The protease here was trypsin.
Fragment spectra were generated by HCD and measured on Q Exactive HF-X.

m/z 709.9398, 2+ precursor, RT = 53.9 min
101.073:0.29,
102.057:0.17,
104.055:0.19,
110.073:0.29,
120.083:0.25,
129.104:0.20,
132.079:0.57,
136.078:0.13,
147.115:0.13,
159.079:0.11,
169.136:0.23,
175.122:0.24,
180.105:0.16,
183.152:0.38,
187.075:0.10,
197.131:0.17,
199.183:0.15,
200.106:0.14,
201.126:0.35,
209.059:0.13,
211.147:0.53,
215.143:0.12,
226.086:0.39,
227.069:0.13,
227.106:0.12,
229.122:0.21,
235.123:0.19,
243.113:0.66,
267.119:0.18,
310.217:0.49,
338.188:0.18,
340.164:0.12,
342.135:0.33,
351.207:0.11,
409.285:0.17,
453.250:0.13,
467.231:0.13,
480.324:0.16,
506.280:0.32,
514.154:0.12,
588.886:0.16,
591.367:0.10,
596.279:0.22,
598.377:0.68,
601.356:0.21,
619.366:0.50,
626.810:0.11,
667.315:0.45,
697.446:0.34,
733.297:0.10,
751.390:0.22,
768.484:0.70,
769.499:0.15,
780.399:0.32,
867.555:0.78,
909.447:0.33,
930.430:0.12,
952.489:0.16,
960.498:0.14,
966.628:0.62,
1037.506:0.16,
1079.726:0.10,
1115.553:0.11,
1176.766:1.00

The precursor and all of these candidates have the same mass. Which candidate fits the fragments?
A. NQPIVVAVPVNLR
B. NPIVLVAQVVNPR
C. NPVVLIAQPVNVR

Candidate A. Count the b and y ions that match: 11 for A, 1 for B and 1 for C.

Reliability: 99%
Marked peaks: 101.07 [imm. Q], 175.12 [y1], 226.09 [b2-NH3], 243.11 [b2], 310.22 [internal-PIV], 340.16 [b3], 409.29 [internal-PIVV], 453.25 [b4], 480.32 [internal-PIVVA], 588.89 [y11 2+], 598.38 [y5], 697.45 [y6], 768.48 [y7], 867.56 [y8], 966.63 [y9], 1176.77 [y11]